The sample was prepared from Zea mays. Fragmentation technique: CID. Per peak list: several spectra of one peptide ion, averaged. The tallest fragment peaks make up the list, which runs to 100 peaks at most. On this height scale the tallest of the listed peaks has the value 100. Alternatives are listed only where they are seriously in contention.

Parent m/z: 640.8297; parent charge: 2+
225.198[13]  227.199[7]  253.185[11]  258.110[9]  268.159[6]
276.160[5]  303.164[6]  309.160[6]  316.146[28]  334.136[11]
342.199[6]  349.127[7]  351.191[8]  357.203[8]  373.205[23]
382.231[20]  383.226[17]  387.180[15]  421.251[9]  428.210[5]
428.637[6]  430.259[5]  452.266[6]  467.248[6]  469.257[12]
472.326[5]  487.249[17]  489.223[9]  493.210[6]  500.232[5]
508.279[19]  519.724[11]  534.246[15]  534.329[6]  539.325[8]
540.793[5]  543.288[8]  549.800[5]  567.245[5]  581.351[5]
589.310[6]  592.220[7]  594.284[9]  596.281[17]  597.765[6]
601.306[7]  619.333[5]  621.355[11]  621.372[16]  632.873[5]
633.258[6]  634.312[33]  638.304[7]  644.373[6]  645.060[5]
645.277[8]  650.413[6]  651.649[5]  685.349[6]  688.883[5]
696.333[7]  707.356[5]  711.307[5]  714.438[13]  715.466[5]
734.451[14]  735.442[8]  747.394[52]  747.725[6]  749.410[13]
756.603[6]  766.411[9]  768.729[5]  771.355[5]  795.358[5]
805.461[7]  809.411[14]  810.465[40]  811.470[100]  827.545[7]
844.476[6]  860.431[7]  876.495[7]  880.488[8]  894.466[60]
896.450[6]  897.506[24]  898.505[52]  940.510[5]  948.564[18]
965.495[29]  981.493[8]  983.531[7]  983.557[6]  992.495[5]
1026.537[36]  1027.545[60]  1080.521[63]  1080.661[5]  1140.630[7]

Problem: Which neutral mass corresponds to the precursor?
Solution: A neutral mass of 1279.645 Da follows from (m/z − 1.00728) × 2.

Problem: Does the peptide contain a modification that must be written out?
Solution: No, none.

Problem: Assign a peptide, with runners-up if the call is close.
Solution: SLDAFLFNPEK
Est. probability: 0.99
Next best: none

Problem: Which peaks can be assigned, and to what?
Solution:
- 1080.521: y9
- 894.466: y7
- 747.394: y6
- 634.312: y5
- 965.495: y8
- 316.146: b3
- 373.205: y3
- 487.249: y4
- 534.246: b5
- 387.180: b4
- 334.136: internal DAF
- 276.160: y2

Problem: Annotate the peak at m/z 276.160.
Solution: The annotation at m/z 276.160 is y2, which stands for the last 2 residues (EK), charge 1+.

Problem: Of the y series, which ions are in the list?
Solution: y2, y3, y4, y5, y6, y7, y8 and y9.